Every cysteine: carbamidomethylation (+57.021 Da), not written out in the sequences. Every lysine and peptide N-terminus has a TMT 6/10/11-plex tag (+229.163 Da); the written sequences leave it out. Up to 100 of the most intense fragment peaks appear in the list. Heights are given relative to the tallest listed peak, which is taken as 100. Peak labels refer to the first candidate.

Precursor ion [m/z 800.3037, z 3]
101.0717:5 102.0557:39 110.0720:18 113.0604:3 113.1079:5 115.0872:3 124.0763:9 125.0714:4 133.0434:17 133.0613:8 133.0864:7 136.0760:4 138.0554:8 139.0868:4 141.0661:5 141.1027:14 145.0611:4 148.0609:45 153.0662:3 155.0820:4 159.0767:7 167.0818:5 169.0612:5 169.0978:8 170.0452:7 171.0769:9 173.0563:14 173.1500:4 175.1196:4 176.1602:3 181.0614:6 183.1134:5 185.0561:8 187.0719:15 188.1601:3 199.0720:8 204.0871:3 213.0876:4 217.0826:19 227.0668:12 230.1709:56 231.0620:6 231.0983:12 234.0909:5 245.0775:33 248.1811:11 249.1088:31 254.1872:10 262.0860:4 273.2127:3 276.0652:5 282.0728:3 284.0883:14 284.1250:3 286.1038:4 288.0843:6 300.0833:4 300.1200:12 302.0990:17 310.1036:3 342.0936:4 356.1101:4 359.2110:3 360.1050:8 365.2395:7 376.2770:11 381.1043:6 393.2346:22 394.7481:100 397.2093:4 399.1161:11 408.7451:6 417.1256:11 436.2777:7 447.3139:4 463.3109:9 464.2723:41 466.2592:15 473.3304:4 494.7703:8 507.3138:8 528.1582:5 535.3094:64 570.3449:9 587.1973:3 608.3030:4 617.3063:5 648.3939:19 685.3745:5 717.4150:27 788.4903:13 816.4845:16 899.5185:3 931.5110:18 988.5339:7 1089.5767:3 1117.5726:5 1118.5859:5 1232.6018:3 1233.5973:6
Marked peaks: 535.3094 b3, 230.1709 cleaved tag, 148.0609 y1, 464.2723 b2, 102.0557 Imm-E, 249.1088 y2, 717.4150 b5-H3PO4, 393.2346 b1, 648.3939 b4, 931.5110 b7-H3PO4, 302.0990 DGE internal, 133.0434 Imm-C(cam), 816.4845 b6-H3PO4, 284.0883 DGE-H2O internal, 231.0983 y2-H2O, 417.1256 DGED internal, 360.1050 DED internal, 507.3138 a3, 365.2395 a1, 436.2777 a2, 988.5339 b8-H3PO4, 288.0843 GDD internal, 1117.5726 b9-H3PO4, 342.0936 DED-H2O internal, 136.0760 Imm-Y, 1232.6018 b10-H3PO4
Possible sequences: {"YAALS[Phospho]VDGEDEDEGDDCTE": 0.99}
Mods: phosphorylation on S5
Calculated monoisotopic mass: 2397.8882 Da
Bond coverage: 6 of 18
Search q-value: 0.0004
From protein: Eukaryotic translation initiation factor 4B (Eif4b, Q8BGD9)
Organism: Mus musculus
Precursor neutral mass: 2397.889 Da
Order not shown by the fragments: S5-C17

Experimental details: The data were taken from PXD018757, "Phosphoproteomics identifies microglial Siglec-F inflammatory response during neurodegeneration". The sample under study is from Mus musculus. Conditions of this sample: method: TMT labelled, phosphopeptide enrichment, LC-MS/MS. Enzyme used for proteolysis: trypsin. Precursor fragmentation: HCD.